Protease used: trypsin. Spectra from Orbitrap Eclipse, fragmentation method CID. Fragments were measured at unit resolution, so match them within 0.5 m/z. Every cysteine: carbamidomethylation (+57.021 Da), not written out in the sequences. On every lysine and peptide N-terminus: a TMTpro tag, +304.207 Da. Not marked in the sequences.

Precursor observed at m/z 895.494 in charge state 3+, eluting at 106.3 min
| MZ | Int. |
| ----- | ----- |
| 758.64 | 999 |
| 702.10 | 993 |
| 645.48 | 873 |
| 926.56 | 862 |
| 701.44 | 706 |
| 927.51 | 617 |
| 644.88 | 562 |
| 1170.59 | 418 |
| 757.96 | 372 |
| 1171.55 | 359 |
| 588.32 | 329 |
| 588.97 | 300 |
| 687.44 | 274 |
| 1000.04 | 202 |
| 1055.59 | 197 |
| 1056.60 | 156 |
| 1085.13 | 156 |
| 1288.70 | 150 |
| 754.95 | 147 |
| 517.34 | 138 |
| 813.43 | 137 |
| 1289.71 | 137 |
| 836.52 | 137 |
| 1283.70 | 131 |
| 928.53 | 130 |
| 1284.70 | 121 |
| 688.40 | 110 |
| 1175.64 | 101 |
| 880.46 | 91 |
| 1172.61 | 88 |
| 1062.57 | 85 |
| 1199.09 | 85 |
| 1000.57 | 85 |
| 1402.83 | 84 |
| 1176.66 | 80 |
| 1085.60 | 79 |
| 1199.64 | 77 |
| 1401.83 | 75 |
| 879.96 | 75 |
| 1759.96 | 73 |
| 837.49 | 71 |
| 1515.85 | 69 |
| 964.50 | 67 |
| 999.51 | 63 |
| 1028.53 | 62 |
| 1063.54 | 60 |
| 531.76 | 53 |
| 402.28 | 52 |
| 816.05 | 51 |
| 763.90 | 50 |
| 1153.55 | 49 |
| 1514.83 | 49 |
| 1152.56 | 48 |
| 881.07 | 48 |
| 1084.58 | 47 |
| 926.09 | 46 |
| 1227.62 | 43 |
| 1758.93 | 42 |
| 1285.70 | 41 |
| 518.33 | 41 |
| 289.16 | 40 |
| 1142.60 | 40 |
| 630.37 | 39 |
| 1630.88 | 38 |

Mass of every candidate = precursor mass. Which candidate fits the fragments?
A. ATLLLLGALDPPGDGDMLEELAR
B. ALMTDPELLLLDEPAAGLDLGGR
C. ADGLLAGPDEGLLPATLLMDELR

ALMTDPELLLLDEPAAGLDLGGR, listed as B.

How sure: fairly confident
Peak assignments: y10 at 926.56, b10 2+ at 701.44, y10 M+1 at 927.51, b9 2+ at 644.88, y12 at 1170.59, b11 2+ at 757.96, y12 M+1 at 1171.55, b8 2+ at 588.32, y7 at 687.44, b16 2+ at 1000.04, y11 at 1055.59, y11 M+1 at 1056.60, b9 at 1288.70, y5 at 517.34, b9 M+1 at 1289.71, b5 at 836.52, y13 at 1283.70, y13 M+1 at 1284.70, y7 M+1 at 688.40, b8 at 1175.64, b13 2+ at 880.46, b7 at 1062.57, b20 2+ at 1199.09, b8 M+1 at 1176.66, b10 at 1401.83, b5 M+1 at 837.49, b7 M+1 at 1063.54, y4 at 402.28, y12-NH3 at 1153.55, b11 at 1514.83, y12-H2O at 1152.56, b18 2+ at 1084.58, b13 at 1758.93, y5 M+1 at 518.33, y3 at 289.16, y6 at 630.37